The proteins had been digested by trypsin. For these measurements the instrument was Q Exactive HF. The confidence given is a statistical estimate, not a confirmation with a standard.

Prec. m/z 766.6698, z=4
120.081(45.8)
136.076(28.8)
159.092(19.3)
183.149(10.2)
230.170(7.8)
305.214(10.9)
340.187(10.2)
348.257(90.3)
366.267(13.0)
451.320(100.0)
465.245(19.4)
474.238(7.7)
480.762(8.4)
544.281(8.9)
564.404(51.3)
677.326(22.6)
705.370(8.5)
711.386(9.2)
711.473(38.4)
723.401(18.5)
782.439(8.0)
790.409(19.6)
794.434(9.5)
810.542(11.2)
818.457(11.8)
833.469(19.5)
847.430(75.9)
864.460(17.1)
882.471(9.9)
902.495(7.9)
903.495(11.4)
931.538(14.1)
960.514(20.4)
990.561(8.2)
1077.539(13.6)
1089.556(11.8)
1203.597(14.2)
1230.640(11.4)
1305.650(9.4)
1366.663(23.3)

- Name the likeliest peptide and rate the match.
  [TMTpro]-C[Carbamidomethyl]PDLGIENYGVSVTTLTEVFLK[TMTpro] - near certain

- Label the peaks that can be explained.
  [(451.320, "y1"), (847.430, "b5"), (564.404, "y2"), (120.081, "imm F"), (711.473, "y3"), (136.076, "imm Y"), (1366.663, "b9"), (677.326, "b3"), (960.514, "b6"), (790.409, "b4"), (465.245, "b1"), (1203.597, "b8"), (1089.556, "b7"), (810.542, "y4"), (305.214, "intact tag")]